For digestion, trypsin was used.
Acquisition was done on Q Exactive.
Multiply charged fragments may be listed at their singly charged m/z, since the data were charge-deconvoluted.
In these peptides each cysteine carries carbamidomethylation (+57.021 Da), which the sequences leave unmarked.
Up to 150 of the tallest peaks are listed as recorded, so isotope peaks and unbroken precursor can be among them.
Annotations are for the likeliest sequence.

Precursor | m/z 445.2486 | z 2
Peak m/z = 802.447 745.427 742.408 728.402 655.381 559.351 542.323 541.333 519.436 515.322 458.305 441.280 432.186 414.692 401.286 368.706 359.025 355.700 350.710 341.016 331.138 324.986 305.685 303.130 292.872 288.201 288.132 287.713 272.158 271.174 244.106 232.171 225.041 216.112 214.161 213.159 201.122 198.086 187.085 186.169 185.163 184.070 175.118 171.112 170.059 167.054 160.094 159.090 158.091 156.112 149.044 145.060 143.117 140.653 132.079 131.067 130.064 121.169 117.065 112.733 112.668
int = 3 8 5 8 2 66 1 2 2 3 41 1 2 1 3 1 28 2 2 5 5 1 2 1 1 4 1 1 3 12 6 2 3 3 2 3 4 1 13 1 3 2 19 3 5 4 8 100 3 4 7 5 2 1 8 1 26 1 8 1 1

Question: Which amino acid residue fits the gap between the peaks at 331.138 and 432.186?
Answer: The residue matching the gap of 101.048 is threonine (T), residue mass 101.048.

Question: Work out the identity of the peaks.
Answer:
y1 +R 175.12
y2 +L 288.20
y3 +I 401.29
y4 +G 458.31
y5 +T 559.35
y6 +W 745.43
y7 +G 802.45
b2 +SG 145.06
b3 +W 331.14
b4 +T 432.19
y1-NH3 158.09
y2-NH3 271.17
y4-NH3 441.28
y5-NH3 542.32
y6-NH3 728.40
a2 117.07
internal GI-CO 143.12
internal GI 171.11
internal GW-CO 216.11
internal GW 244.11
internal TGI 272.16
internal WT 288.13
immonium W 159.09
immonium W M+1 160.09

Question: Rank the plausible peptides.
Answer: SGWTGILR (99%)

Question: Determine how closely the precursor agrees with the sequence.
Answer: With a calculated m/z of 445.2482, the error comes to +1.0 ppm.

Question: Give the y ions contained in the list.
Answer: y1, y2, y3, y4, y5, y6 and y7.